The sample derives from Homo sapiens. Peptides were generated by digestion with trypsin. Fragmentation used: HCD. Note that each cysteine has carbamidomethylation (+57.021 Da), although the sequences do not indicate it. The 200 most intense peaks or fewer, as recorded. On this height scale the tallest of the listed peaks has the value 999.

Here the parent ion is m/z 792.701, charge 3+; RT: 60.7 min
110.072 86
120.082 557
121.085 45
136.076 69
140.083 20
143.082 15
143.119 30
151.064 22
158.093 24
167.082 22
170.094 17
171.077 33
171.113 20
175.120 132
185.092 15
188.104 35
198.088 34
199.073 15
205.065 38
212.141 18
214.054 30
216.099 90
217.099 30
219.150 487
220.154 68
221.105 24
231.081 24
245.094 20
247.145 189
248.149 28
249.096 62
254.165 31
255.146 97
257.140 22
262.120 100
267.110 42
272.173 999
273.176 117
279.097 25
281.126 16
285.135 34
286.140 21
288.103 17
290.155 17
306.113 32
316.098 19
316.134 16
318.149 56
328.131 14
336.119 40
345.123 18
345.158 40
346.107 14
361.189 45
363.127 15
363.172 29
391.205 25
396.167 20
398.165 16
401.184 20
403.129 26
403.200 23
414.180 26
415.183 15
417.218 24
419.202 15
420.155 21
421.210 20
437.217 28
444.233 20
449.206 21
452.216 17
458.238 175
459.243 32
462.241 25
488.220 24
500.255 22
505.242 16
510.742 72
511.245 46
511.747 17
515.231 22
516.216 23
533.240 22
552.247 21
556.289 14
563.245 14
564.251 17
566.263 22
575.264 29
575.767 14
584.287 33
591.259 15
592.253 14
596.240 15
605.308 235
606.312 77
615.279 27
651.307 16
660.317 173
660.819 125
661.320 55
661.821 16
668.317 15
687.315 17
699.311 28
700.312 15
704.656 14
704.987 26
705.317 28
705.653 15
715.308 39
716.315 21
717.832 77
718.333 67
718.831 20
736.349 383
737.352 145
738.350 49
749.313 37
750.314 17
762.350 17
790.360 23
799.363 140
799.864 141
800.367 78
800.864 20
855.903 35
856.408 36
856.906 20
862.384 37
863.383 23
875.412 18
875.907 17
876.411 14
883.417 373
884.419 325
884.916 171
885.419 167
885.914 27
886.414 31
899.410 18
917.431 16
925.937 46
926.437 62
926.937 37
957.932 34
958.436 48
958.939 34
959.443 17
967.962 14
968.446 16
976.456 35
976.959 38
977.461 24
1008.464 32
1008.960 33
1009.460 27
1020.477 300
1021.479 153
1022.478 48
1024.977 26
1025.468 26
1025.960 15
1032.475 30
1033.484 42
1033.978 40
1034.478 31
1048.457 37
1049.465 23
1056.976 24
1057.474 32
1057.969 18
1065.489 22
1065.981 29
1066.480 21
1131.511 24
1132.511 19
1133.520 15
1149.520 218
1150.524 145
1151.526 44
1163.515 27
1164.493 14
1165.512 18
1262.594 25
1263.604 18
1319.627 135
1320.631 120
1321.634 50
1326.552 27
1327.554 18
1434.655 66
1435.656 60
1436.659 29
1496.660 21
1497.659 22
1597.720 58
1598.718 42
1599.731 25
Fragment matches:
| m/z | ion |
|---|---|
| 110.072 | imm. H |
| 120.082 | imm. F |
| 121.085 | imm. F M+1 |
| 136.076 | imm. Y |
| 143.119 | internal-GL-CO |
| 158.093 | y_1-NH3 |
| 171.113 | internal-GL |
| 175.120 | y_1 |
| 188.104 | internal-NT-CO |
| 198.088 | internal-NT-H2O |
| 205.065 | internal-M[Oxidation]G |
| 216.099 | internal-NT |
| 219.150 | a_2 |
| 220.154 | a_2 M+1 |
| 247.145 | b_2 |
| 248.149 | b_2 M+1 |
| 254.165 | y_2-H2O |
| 255.146 | y_2-NH3 |
| 257.140 | internal-HF-CO |
| 262.120 | internal-FN |
| 267.110 | internal-EH |
| 272.173 | y_2 |
| 273.176 | y_2 M+1 |
| 279.097 | internal-YD |
| 285.135 | internal-HF |
| 286.140 | internal-DGI |
| 288.103 | internal-TM[Oxidation]G-H2O |
| 306.113 | internal-TM[Oxidation]G |
| 318.149 | internal-M[Oxidation]GL |
| 336.119 | internal-YDG |
| 361.189 | b_3 |
| 396.167 | internal-EHF-H2O |
| 414.180 | internal-EHF |
| 415.183 | internal-DGIE |
| 420.155 | internal-NTM[Oxidation]G |
| 437.217 | internal-GIEH |
| 449.206 | internal-GLYD |
| 458.238 | y_4 |
| 459.243 | y_4 M+1 |
| 462.241 | b_4 |
| 510.742 | y_8 2+ |
| 511.245 | y_8 2+ M+1 |
| 511.747 | y_8 2+ M+2 |
| 563.245 | internal-HFMF |
| 566.263 | y_9-H2O 2+ |
| 575.264 | y_9 2+ |
| 575.767 | y_9 2+ M+1 |
| 591.259 | b_5-H2O |
| 605.308 | y_5 |
| 606.312 | y_5 M+1 |
| 651.307 | y_11-H2O 2+ |
| 660.317 | y_11 2+ |
| 660.819 | y_11 2+ M+1 |
| 661.320 | y_11 2+ M+2 |
| 661.821 | y_11 2+ M+3 |
| 717.832 | y_12 2+ |
| 718.333 | y_12 2+ M+1 |
| 718.831 | y_12 2+ M+2 |
| 736.349 | y_6 |
| 737.352 | y_6 M+1 |
| 738.350 | y_6 M+2 |
| 762.350 | b_7-NH3 |
| 790.360 | y_13-H2O 2+ |
| 799.363 | y_13 2+ |
| 799.864 | y_13 2+ M+1 |
| 800.367 | y_13 2+ M+2 |
| 800.864 | y_13 2+ M+3 |
| 855.903 | y_14 2+ |
| 856.408 | y_14 2+ M+1 |
| 856.906 | y_14 2+ M+2 |
| 875.412 | y_15-H2O 2+ |
| 875.907 | y_15-H2O 2+ M+1 |
| 876.411 | y_15-H2O 2+ M+2 |
| 883.417 | y_7 |
| 884.419 | y_7 M+1 |
| 885.419 | y_7 M+2 |
| 925.937 | y_16-CH4SO 2+ |
| 926.437 | y_16-CH4SO 2+ M+1 |
| 926.937 | y_16-CH4SO 2+ M+2 |
| 957.932 | y_16 2+ |
| 958.436 | y_16 2+ M+1 |
| 958.939 | y_16 2+ M+2 |
| 959.443 | y_16 2+ M+3 |
| 976.456 | y_17-CH4SO 2+ |
| 976.959 | y_17-CH4SO 2+ M+1 |
| 977.461 | y_17-CH4SO 2+ M+2 |
| 1008.464 | y_17 2+ |
| 1008.960 | y_17 2+ M+1 |
| 1009.460 | y_17 2+ M+2 |
| 1020.477 | y_8 |
| 1021.479 | y_8 M+1 |
| 1022.478 | y_8 M+2 |
| 1033.484 | y_18-CH4SO 2+ |
| 1033.978 | y_18-CH4SO 2+ M+1 |
| 1034.478 | y_18-CH4SO 2+ M+2 |
| 1056.976 | y_18-NH3 2+ |
| 1057.474 | y_18-NH3 2+ M+1 |
| 1057.969 | y_18-NH3 2+ M+2 |
| 1065.489 | y_18 2+ |
| 1065.981 | y_18 2+ M+1 |
| 1066.480 | y_18 2+ M+2 |
| 1131.511 | y_9-H2O |
| 1132.511 | y_9-H2O M+1 |
| 1133.520 | y_9-H2O M+2 |
| 1149.520 | y_9 |
| 1150.524 | y_9 M+1 |
| 1151.526 | y_9 M+2 |
| 1262.594 | y_10 |
| 1263.604 | y_10 M+1 |
| 1319.627 | y_11 |
| 1320.631 | y_11 M+1 |
| 1321.634 | y_11 M+2 |
| 1434.655 | y_12 |
| 1435.656 | y_12 M+1 |
| 1436.659 | y_12 M+2 |
| 1597.720 | y_13 |
| 1598.718 | y_13 M+1 |
| 1599.731 | y_13 M+2 |
Matches:
- VFNTM[Oxidation]GLYDGIEHFMFGEPR: 99%
Calculated monoisotopic mass: 2375.0715 Da; Protein's organism: Homo sapiens; Precursor neutral mass: 2375.081 Da; Order taken from the database: V1-F2, M5-G6, G17-E18